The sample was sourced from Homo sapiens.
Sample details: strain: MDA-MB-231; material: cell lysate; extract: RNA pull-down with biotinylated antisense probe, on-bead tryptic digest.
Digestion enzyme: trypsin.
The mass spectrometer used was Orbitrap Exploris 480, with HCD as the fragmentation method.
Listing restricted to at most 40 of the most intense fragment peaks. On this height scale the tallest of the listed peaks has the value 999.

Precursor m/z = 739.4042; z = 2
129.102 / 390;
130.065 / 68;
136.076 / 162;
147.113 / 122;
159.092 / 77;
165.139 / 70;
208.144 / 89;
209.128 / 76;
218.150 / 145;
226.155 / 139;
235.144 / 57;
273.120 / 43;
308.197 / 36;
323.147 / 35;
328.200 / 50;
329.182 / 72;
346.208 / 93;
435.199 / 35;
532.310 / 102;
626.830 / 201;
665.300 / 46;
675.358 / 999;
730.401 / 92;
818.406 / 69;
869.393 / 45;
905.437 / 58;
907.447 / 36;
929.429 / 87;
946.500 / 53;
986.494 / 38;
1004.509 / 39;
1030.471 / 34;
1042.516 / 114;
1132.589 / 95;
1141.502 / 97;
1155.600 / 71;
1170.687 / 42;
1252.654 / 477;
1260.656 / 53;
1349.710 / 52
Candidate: KLWSMHLHVQAK [0.80]
Observed mass: 1476.794 Da
Marked peaks: 675.358 y11++ | 129.102 y1-H2O | 218.150 y2 | 147.113 y1 | 1132.589 b9 | 346.208 y3 | 730.401 precursor-H2O++ | 159.092 imm. W | 329.182 y3-NH3 | 1260.656 b10 | 946.500 y8-NH3 | 1349.710 y11 | 328.200 y3-H2O